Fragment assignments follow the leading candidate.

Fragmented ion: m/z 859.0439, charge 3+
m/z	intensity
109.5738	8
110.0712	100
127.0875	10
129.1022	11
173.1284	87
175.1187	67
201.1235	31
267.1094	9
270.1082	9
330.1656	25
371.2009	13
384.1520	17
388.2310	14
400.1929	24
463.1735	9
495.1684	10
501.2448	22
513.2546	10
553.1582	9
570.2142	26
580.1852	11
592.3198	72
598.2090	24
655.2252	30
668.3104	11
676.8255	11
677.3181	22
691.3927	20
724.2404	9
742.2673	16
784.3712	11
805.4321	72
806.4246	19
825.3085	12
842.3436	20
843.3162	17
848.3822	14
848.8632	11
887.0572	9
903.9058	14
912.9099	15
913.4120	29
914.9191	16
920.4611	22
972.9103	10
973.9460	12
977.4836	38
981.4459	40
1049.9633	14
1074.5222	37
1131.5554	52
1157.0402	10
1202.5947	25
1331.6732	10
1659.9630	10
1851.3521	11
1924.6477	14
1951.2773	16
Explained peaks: y1 = 175.1187; y3 = 388.2310; y5 = 592.3198; y6 = 691.3927; y7 = 805.4321; y8 = 920.4611; y9 = 977.4836; y10 = 1074.5222; y11 = 1131.5554; y12 = 1202.5947; y16^2+ = 848.3822; y17^2+ = 912.9099; y18^2+ = 981.4459; y19^2+ = 1049.9633; b2 = 201.1235; b3 = 330.1656; y3-NH3 = 371.2009; y17-H2O^2+ = 903.9058; a2 = 173.1284; internal HE = 267.1094; internal PGD = 270.1082; internal PGDN = 384.1520; internal EE(+21.98)VD = 495.1684; Imm-H = 110.0712; y17^2+ iso1 = 913.4120
Leading candidate: TVEM(+15.99)HHEEVDQAGPGDNVGFNVR, carrying a sodium ion in place of a proton (+21.982 Da) at an undetermined site (fairly confident)
Neutral mass: 2574.110 Da

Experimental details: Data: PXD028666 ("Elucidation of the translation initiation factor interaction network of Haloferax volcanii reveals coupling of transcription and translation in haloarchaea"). Sample source (organism): Haloferax volcanii. The sample: material: cytoplasmic extract, nickel affinity eluate; extract: His6-tag co-affinity isolation, tryptic digest. Digested with trypsin. Tandem mass spectra were obtained on LTQ Orbitrap Velos by means of HCD fragmentation.